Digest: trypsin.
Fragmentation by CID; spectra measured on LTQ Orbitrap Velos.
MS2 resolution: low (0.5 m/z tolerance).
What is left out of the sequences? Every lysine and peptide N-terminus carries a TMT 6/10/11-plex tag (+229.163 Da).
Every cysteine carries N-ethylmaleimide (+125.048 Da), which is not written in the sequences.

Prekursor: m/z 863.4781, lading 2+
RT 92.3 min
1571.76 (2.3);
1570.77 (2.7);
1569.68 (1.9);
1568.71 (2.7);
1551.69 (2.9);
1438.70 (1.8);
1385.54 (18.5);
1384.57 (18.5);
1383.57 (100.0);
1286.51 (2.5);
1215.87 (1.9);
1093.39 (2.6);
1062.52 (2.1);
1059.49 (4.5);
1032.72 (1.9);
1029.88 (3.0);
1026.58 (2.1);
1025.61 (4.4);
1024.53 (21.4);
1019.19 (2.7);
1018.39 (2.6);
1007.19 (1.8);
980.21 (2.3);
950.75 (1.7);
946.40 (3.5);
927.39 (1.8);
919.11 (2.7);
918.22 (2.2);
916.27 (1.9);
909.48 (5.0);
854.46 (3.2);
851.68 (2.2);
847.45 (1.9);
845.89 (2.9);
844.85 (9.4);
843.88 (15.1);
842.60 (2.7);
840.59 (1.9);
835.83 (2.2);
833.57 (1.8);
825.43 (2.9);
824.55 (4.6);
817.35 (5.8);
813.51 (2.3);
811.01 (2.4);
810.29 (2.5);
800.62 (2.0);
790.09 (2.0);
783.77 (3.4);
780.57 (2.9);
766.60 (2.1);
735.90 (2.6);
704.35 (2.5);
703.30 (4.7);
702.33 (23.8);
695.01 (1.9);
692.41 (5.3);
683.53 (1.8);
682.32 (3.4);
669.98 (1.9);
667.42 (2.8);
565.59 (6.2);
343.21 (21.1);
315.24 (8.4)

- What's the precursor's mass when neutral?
  1724.942 Da, i.e. (m/z − 1.00728) × 2.

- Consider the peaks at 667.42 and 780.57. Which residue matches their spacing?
  The separation is 113.15, consistent with leucine or isoleucine (L/I) at residue mass 113.08.

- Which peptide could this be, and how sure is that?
  IPGGIIEDSCVLR, probability 0.99

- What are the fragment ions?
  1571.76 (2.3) n/a;
1570.77 (2.7) n/a;
1569.68 (1.9) n/a;
1568.71 (2.7) n/a;
1551.69 (2.9) b12;
1438.70 (1.8) b11;
1385.54 (18.5) n/a;
1384.57 (18.5) y12 13C;
1383.57 (100.0) y12;
1286.51 (2.5) y11;
1215.87 (1.9) n/a;
1093.39 (2.6) n/a;
1062.52 (2.1) n/a;
1059.49 (4.5) y8;
1032.72 (1.9) n/a;
1029.88 (3.0) n/a;
1026.58 (2.1) n/a;
1025.61 (4.4) b8 13C;
1024.53 (21.4) b8;
1019.19 (2.7) n/a;
1018.39 (2.6) n/a;
1007.19 (1.8) n/a;
980.21 (2.3) n/a;
950.75 (1.7) n/a;
946.40 (3.5) y7;
927.39 (1.8) n/a;
919.11 (2.7) n/a;
918.22 (2.2) n/a;
916.27 (1.9) n/a;
909.48 (5.0) b7;
854.46 (3.2) prec-H2O++;
851.68 (2.2) n/a;
847.45 (1.9) n/a;
845.89 (2.9) n/a;
844.85 (9.4) n/a;
843.88 (15.1) n/a;
842.60 (2.7) n/a;
840.59 (1.9) n/a;
835.83 (2.2) n/a;
833.57 (1.8) n/a;
825.43 (2.9) n/a;
824.55 (4.6) n/a;
817.35 (5.8) y6;
813.51 (2.3) n/a;
811.01 (2.4) n/a;
810.29 (2.5) n/a;
800.62 (2.0) n/a;
790.09 (2.0) n/a;
783.77 (3.4) n/a;
780.57 (2.9) b6;
766.60 (2.1) n/a;
735.90 (2.6) n/a;
704.35 (2.5) n/a;
703.30 (4.7) y5 13C;
702.33 (23.8) y5;
695.01 (1.9) n/a;
692.41 (5.3) y12++;
683.53 (1.8) n/a;
682.32 (3.4) n/a;
669.98 (1.9) n/a;
667.42 (2.8) b5;
565.59 (6.2) n/a;
343.21 (21.1) b1;
315.24 (8.4) a1

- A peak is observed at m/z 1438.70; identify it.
  The peak at m/z 1438.70 is the ion b11, which here means the first 11 residues (IPGGIIEDSCV), charge 1+.